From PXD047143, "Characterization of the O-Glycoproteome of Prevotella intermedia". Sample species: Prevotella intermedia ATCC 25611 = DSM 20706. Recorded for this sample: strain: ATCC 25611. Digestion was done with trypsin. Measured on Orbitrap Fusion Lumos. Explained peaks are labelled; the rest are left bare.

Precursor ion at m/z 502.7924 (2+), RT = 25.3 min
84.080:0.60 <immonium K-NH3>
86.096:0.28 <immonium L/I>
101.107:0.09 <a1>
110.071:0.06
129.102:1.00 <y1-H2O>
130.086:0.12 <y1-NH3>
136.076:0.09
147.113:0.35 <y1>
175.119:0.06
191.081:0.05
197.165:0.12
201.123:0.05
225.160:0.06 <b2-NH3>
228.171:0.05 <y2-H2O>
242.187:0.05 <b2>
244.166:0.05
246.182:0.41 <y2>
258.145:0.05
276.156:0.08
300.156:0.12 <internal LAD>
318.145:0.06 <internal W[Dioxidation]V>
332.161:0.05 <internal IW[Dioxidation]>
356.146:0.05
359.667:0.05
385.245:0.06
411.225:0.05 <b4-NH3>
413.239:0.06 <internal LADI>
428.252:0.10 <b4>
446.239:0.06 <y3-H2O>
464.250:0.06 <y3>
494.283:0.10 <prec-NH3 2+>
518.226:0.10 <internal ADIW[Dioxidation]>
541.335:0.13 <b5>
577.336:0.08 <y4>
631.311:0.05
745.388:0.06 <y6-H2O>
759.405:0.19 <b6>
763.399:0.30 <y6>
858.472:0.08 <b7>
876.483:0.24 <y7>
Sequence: KLADIW[Dioxidation]VK (probable, 90%)
Elemental formula: C47H77N11O13 | Monoisotopic mass: 1003.5702 Da | Mass error: +0.0 ppm | Explained intensity: 85% | Bonds covered: 6 of 7 | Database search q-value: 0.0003 | Residues the ladder does not order: A3-D4